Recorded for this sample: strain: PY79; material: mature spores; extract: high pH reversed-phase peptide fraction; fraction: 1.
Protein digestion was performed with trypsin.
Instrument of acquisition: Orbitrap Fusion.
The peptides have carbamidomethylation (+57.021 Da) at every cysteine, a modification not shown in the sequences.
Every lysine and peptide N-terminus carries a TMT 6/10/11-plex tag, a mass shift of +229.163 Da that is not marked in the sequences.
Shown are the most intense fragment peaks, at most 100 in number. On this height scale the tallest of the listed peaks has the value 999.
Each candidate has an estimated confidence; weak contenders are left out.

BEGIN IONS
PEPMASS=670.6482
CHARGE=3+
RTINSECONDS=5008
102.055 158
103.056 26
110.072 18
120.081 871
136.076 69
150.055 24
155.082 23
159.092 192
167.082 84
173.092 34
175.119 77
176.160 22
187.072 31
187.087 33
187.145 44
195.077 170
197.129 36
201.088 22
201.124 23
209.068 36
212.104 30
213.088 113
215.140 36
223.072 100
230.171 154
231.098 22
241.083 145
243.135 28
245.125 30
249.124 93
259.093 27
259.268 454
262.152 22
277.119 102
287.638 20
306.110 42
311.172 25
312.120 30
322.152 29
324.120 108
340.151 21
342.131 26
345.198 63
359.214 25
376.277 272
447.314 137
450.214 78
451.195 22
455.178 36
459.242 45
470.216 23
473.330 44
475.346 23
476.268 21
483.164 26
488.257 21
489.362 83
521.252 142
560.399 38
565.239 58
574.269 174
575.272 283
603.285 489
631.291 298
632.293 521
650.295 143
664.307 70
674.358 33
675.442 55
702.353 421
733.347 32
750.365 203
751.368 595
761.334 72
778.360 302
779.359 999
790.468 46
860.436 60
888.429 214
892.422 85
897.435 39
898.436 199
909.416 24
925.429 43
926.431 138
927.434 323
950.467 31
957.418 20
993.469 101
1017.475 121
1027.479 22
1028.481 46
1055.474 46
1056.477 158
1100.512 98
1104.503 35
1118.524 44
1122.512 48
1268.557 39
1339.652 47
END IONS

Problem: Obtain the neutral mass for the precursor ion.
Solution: M = (m/z − 1.00728) × 3 = 2008.923 Da.

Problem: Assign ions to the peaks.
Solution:
102.055  E immonium
159.092  W immonium
175.119  y1
230.171  cleaved tag
245.125  y2-NH3
262.152  y2
359.214  b1
450.214  y4
488.257  b2
521.252  y5
603.285  b3
650.295  y6
674.358  a4
702.353  b4
761.334  y7-H2O
860.436  a5
888.429  b5
892.422  y8
993.469  y9
1017.475  b6
1100.512  b7-H2O
1104.503  y10-H2O
1118.524  b7
1122.512  y10

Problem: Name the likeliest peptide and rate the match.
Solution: {"EEDVWETLEEAGMSR": 0.99}

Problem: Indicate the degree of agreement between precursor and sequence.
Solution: m/z calculated: 670.6490. Resulting error: -1.1 ppm.

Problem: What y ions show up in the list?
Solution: y1, y2, y4, y5, y6, y8, y9 and y10.

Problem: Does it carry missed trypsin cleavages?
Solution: None present.